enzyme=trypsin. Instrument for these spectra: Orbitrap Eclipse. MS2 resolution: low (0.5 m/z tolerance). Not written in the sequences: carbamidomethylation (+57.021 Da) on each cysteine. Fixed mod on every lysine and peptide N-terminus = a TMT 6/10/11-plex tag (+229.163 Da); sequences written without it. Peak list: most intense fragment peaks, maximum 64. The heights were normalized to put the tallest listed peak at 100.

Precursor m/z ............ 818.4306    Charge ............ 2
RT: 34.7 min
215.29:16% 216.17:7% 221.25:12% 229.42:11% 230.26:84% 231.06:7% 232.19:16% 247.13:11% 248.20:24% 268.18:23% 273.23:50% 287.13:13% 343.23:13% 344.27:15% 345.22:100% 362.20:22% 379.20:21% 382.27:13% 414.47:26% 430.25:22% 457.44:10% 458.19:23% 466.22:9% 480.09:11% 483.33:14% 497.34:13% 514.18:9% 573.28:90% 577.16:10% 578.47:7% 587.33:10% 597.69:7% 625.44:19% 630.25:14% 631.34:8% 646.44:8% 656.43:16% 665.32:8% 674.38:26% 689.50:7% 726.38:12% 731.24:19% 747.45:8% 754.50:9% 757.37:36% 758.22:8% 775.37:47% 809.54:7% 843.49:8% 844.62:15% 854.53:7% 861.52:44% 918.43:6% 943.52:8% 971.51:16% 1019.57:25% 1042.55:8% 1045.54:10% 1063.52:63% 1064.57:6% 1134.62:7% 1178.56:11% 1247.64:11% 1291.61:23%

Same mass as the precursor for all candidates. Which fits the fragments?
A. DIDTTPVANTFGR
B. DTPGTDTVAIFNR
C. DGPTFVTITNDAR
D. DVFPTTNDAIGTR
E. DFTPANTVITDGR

Option A.

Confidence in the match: 0.99
Fragment ions: {"232.19": "y2", "345.22": "b1", "362.20": "y3-NH3", "379.20": "y3", "430.25": "a2", "458.19": "b2", "573.28": "b3", "646.44": "y12++ or a4", "656.43": "b4-H2O", "665.32": "y6", "674.38": "b4", "747.45": "a5", "757.37": "b5-H2O", "758.22": "b5-H2O M+1", "775.37": "b5", "809.54": "prec-H2O++", "843.49": "y8-H2O", "854.53": "b6-H2O", "861.52": "y8", "943.52": "a7", "971.51": "b7", "1042.55": "b8", "1045.54": "y10-H2O", "1063.52": "y10", "1064.57": "y10 M+1", "1178.56": "y11", "1291.61": "y12"}